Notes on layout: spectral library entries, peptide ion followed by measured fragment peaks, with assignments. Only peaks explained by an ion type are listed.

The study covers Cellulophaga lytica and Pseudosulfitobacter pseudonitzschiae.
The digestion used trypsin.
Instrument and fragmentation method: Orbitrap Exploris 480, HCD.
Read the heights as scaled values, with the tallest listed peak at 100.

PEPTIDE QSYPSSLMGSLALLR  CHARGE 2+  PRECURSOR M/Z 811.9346
101.071 3 a1
136.076 31 Y immonium
157.097 3 internal PS-CO
167.081 2 internal PS-H2O
175.120 4 y1
185.092 4 internal PS
188.103 4 a2
198.087 11 b2-H2O
199.071 3 b2-NH3
201.123 2 internal SL
216.098 16 b2
233.129 2 internal YP-CO
254.114 4 internal PSS-H2O
261.124 3 internal YP
272.124 3 internal PSS
288.203 3 y2
361.151 21 b3-H2O
379.162 18 b3
385.207 3 internal PSSL
401.286 3 y3
459.190 3 b4-NH3
472.328 4 y4
516.249 2 internal PSSLM
546.218 2 b5-NH3
585.408 3 y5
613.848 2 y12-H2O++
622.856 20 y12++
672.440 5 y6
704.388 13 y13++
729.463 28 y7
802.928 37 prec-H2O++
860.503 32 y8
973.588 15 y9
1060.620 16 y10
1147.650 18 y11
1226.693 3 y12-H2O
1244.704 100 y12
1407.757 9 y13
1494.810 3 y14
Conf.: 0.99

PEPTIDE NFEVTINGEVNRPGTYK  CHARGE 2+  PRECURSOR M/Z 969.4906
120.081 7 F immonium
129.102 9 y1-H2O
234.124 43 a2
245.093 10 b2-NH3
262.119 84 b2
277.119 7 internal FE
310.178 6 y2
374.135 10 b3-NH3
391.161 100 b3
473.205 6 b4-NH3
490.230 29 b4
565.298 26 y5
573.267 35 b5-H2O
591.277 20 b5
686.352 16 b6-H2O
704.363 7 b6
721.403 10 y6
724.880 18 y13++
774.414 15 y14++
774.914 17 y14++ 13C
835.443 21 y7
838.937 17 y15++
934.517 16 y8
960.487 14 prec-H2O++
960.982 42 prec-NH3++
1063.549 11 y9
1120.576 50 y10
1234.620 100 y11
1347.707 33 y12
1373.680 11 b12
1374.683 13 b12 13C
1448.752 70 y13
1547.811 23 y14
1676.876 7 y15
Conf.: 0.99